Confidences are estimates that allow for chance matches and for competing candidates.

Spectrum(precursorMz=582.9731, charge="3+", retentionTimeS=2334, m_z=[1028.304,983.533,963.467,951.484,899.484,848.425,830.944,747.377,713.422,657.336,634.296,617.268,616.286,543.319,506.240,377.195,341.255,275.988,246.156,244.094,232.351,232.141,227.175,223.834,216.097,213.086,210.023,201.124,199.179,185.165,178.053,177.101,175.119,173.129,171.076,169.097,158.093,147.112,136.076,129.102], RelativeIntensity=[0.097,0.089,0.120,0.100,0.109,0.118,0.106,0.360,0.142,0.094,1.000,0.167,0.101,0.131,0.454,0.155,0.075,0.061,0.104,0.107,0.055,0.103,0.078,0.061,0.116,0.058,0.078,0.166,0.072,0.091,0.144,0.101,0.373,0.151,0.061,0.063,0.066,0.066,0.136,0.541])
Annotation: 175.12 [y1] | 246.16 [y2] | 377.20 [y3] | 506.24 [y4] | 634.30 [y5] | 747.38 [y6] | 848.43 [y7] | 963.47 [y8] | 341.26 [b3] | 543.32 [b5] | 713.42 [b7] | 899.48 [b9] | 158.09 [y1-17] | 616.29 [y5-18] | 617.27 [y5-17] | 173.13 [internal-SI-28] | 201.12 [internal-SI] | 244.09 [internal-GAD]
Potential peptides:
1. KLVDSIGADTLQEMAR: near certain
PTMs: none
Matched intensity: 62%
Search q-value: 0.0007

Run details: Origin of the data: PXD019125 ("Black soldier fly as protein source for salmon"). The sample comes from Salmo salar. The study tested how diets with graded levels of black soldier fly larvae meal or paste, replacing part of the protein of a fishmeal and plant protein control diet, affect gut health, immune response and the skin mucus proteome of pre-smolt Atlantic salmon. Seven diets (two controls, three larvae meal levels, two larvae paste levels) were fed to triplicate tanks for seven weeks, and skin mucus from three fish per diet was analysed by label-free proteomics. Conditions of this sample: material: skin mucus; time: 7 weeks of feeding. Proteins were subjected to digestion with trypsin. The instrument in this experiment was Q Exactive; ions were fragmented by HCD.